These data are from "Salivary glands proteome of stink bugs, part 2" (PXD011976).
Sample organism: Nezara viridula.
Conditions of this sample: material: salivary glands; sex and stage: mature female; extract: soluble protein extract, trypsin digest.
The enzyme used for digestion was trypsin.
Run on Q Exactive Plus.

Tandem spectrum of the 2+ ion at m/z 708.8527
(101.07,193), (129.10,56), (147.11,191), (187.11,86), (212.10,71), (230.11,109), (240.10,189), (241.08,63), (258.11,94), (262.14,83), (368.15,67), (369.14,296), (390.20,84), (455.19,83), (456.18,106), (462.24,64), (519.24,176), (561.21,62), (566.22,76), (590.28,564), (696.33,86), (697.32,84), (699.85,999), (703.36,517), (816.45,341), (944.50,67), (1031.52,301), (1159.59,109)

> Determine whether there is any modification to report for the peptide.
Modifications to report: none.

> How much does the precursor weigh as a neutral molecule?
1415.691 Da; that is (m/z − 1.00728) times 2.

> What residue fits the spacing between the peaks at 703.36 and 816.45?
Taking the difference yields 113.09, in agreement with leucine or isoleucine (L/I), residue mass 113.08.

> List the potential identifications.
QEQSQILAEQDK
Confidence: high
Runners-up: none in contention

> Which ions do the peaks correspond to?
ion	m/z
a1	101.07
y1-H2O	129.10
y1	147.11
a2	230.11
b2-H2O	240.10
b2-NH3	241.08
b2	258.11
y2	262.14
b3-H2O	368.15
b3-NH3	369.14
y3	390.20
b4-H2O	455.19
b4-NH3	456.18
y4	519.24
y5	590.28
b6-H2O	696.33
b6-NH3	697.32
precursor-H2O++	699.85
y6	703.36
y7	816.45
y8	944.50
y10	1159.59

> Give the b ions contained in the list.
b2.

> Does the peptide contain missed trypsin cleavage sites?
Zero missed sites.

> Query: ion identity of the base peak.
mz=699.85; ion=precursor-H2O++; description=the whole peptide after loss of water